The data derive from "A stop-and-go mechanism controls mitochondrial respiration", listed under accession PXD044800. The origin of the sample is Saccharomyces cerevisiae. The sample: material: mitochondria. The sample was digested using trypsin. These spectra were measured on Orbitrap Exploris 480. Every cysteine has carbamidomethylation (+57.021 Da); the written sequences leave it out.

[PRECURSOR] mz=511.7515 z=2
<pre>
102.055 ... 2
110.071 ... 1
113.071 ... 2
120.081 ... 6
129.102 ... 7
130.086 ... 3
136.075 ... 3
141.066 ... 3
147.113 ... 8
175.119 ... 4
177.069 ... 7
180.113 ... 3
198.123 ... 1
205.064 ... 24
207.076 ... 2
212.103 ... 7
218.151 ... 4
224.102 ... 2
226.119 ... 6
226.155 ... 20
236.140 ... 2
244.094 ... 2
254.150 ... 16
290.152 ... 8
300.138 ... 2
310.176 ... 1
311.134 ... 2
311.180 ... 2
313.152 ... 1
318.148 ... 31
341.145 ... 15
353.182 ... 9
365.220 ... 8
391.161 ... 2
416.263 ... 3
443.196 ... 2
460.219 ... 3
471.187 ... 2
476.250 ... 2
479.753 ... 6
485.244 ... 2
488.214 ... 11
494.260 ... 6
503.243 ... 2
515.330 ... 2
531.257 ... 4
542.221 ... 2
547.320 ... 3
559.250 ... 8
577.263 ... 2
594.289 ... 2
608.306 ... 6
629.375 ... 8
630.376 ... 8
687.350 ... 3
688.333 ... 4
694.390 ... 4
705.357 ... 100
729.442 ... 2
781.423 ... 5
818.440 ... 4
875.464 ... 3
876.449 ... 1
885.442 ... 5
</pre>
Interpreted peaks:
* 102.055 = imm. E
* 120.081 = imm. F
* 129.102 = y1-H2O
* 130.086 = y1-NH3
* 141.066 = b2-CH4SO
* 147.113 = y1
* 177.069 = a2
* 205.064 = b2
* 212.103 = internal PN
* 218.151 = y2
* 244.094 = internal NE
* 254.150 = b3-CH4SO
* 290.152 = a3
* 300.138 = b3-H2O
* 318.148 = b3
* 341.145 = internal PNE
* 353.182 = y6 2+
* 365.220 = y3
* 391.161 = internal NEF
* 476.250 = y4-H2O
* 479.753 = p-CH4SO 2+
* 488.214 = internal PNEF
* 494.260 = y4
* 503.243 = p-NH3 2+
* 559.250 = internal PNEFA
* 594.289 = b6-CH4SO
* 608.306 = y5
* 687.350 = y6-H2O
* 688.333 = y6-NH3
* 705.357 = y6
* 818.440 = y7
* 875.464 = y8
Rank 1: M[Oxidation]GIPNEFAK
Probability: 99%
Alternatives: n/a
Modifications: oxidation on M1 | Elemental formula: C45H71N11O14S | Calculated mass: 1021.4903 Da | Explained intensity: 74% | Cleavages seen: 8 of 8 | Protein match: MIOREX complex component 9 (MRX9, Q07349) | Location: 219-227 | Order taken from the database: none